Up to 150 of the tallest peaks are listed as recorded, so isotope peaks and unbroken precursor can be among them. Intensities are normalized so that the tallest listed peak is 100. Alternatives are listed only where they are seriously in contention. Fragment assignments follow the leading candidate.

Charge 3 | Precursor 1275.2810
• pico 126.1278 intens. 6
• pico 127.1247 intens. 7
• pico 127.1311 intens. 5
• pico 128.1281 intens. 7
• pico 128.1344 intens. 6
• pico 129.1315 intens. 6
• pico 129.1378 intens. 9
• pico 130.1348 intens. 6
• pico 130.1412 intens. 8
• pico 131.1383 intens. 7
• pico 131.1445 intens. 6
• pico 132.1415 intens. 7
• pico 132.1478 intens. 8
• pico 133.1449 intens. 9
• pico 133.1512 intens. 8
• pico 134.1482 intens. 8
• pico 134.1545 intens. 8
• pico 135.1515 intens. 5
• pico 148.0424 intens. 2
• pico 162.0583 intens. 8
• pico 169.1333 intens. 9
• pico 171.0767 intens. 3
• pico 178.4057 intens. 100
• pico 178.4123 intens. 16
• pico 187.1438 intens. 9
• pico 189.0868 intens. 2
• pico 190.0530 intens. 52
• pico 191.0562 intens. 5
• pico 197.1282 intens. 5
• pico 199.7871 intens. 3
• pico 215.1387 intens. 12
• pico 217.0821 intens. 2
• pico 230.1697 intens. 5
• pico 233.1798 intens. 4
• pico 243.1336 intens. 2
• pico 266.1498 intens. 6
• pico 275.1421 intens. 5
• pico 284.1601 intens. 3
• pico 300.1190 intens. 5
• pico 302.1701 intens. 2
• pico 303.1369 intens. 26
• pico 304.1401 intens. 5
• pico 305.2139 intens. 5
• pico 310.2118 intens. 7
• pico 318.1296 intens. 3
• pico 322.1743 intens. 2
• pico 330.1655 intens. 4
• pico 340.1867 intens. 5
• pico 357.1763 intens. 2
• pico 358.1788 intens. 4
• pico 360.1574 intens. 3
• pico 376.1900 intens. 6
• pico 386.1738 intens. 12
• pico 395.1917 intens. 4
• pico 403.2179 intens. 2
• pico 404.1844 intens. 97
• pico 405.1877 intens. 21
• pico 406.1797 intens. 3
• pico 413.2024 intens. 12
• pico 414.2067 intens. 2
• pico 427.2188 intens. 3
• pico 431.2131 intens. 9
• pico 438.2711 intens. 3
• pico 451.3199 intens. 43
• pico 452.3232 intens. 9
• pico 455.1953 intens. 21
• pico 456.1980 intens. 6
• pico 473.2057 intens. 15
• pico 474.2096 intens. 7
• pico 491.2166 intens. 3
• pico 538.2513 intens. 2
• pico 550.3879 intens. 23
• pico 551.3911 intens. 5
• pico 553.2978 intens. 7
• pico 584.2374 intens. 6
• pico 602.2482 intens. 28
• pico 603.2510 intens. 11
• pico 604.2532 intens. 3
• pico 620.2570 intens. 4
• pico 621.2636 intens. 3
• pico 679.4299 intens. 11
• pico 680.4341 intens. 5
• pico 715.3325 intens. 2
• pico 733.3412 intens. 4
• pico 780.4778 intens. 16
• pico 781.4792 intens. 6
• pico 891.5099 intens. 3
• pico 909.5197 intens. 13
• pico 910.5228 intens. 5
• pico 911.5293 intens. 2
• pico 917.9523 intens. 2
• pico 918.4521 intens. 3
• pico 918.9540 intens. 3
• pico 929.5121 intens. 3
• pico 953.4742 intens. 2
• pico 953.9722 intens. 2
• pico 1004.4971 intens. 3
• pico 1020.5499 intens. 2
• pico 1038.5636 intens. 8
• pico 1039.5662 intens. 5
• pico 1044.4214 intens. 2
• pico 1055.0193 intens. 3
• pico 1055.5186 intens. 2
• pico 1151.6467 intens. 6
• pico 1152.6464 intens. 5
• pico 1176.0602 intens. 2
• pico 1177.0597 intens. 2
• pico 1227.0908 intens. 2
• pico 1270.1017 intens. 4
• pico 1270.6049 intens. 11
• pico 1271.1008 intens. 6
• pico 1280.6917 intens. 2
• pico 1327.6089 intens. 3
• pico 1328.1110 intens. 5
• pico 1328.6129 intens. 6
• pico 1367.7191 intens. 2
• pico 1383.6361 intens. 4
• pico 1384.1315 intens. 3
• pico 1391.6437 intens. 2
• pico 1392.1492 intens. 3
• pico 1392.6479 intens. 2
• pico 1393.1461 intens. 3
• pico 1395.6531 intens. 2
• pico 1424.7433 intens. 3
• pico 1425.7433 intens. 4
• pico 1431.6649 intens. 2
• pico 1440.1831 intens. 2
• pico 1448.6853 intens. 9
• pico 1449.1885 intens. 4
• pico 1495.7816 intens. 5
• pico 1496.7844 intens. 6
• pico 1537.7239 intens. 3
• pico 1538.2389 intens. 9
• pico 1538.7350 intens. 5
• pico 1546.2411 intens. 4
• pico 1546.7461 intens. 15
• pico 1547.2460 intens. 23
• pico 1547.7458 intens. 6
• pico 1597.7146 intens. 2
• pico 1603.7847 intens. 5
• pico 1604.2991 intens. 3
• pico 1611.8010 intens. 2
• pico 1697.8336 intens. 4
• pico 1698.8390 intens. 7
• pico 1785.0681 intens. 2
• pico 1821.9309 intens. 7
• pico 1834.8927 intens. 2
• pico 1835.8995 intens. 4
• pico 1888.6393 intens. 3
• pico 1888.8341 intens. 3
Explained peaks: 451.3199 = y1, 550.3879 = y2, 679.4299 = y3, 780.4778 = y4, 909.5197 = y5, 1038.5636 = y6, 1151.6467 = y7, 1280.6917 = y8, 1367.7191 = y9, 1424.7433 = y10, 1495.7816 = y11, 1697.8336 = y13, 1834.8927 = y14, 917.9523 = y14^2, 953.4742 = y15^2, 1176.0602 = y19^2, 1270.1017 = y21^2, 1327.6089 = y22^2, 1391.6437 = y23^2, 1546.2411 = y26^2, 190.0530 = b1, 303.1369 = b2, 404.1844 = b3, 491.2166 = b4, 620.2570 = b5, 733.3412 = b6, 891.5099 = y5-H2O, 1020.5499 = y6-H2O, 1537.7239 = y26-NH3^2, 340.1867 = b3-CH4SO, 386.1738 = b3-H2O, 427.2188 = b4-CH4SO, 473.2057 = b4-H2O, 602.2482 = b5-H2O, 715.3325 = b6-H2O, 162.0583 = a1, 275.1421 = a2, 376.1900 = a3, 169.1333 = internal PV-CO, 171.0767 = internal TS-H2O, 187.1438 = internal IT-CO, 189.0868 = internal TS, 197.1282 = internal PV, 215.1387 = internal IT, 217.0821 = internal SE, 243.1336 = internal EL, 284.1601 = internal ITS-H2O, 300.1190 = internal TSE-H2O, 302.1701 = internal ITS, 310.2118 = internal LPV, 318.1296 = internal TSE, 330.1655 = internal SEL, 357.1763 = internal LQD, 431.2131 = internal ITSE, 438.2711 = internal PVLQ, 553.2978 = internal PVLQD, 305.2139 = whole tag, 126.1278 = reporter ion, 127.1247 = reporter ion, 127.1311 = reporter ion, 128.1281 = reporter ion, 128.1344 = reporter ion, 129.1315 = reporter ion, 129.1378 = reporter ion, 130.1348 = reporter ion, 130.1412 = reporter ion, 131.1383 = reporter ion, 131.1445 = reporter ion, 132.1415 = reporter ion, 132.1478 = reporter ion, 133.1449 = reporter ion, 133.1512 = reporter ion, 134.1482 = reporter ion, 134.1545 = reporter ion, 135.1515 = reporter ion, 191.0562 = b1 isotope, 304.1401 = b2 isotope, 405.1877 = b3 isotope, 452.3232 = y1 isotope, 474.2096 = b4-H2O isotope, 551.3911 = y2 isotope, 603.2510 = b5-H2O isotope, 604.2532 = b5-H2O 2nd isotope, 621.2636 = b5 isotope, 680.4341 = y3 isotope, 781.4792 = y4 isotope, 910.5228 = y5 isotope, 911.5293 = y5 2nd isotope, 918.4521 = y14^2 isotope, 918.9540 = y14^2 2nd isotope, 953.9722 = y15^2 isotope, 1039.5662 = y6 isotope, 1152.6464 = y7 isotope, 1270.6049 = y21^2 isotope, 1271.1008 = y21^2 2nd isotope, 1328.1110 = y22^2 isotope, 1328.6129 = y22^2 2nd isotope, 1392.1492 = y23^2 isotope, 1392.6479 = y23^2 2nd isotope, 1393.1461 = y23^2 3rd isotope, 1425.7433 = y10 isotope, 1496.7844 = y11 isotope, 1546.7461 = y26^2 isotope, 1547.2460 = y26^2 2nd isotope, 1547.7458 = y26^2 3rd isotope, 1698.8390 = y13 isotope, 1835.8995 = y14 isotope
Proposed sequence: [Acetyl]-M[Oxidation]ITSELPVLQDSTNETTAHSDAGSELEETEVK[TMTpro]
Confidence: 99%
Mods: acetylation on the N-terminus, oxidation on M1 and a TMTpro tag on K32; Molecular formula: C153[13C]7H260N38[15N]2O65S; Monoisotopic mass: 3822.8165 Da; Mass error: +1.2 ppm; Share of listed intensity explained: 75%; Bonds covered: 24 of 31; Protein: Cohesin subunit SA-1 (STAG1, Q8WVM7); Observed mass: 3822.821 Da; Order not fixed by the main ion series: P7-L9, S12-T13, N14-T17, S20-D21

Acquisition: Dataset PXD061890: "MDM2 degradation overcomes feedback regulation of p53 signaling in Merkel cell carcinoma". Sample origin: Homo sapiens. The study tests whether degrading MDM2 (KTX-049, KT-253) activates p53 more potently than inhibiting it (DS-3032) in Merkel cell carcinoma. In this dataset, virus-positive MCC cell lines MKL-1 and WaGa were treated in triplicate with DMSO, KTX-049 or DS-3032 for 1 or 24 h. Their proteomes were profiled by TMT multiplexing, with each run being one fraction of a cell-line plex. Digestion protease: trypsin. The spectra come from Orbitrap Fusion Lumos, and fragmentation was by HCD.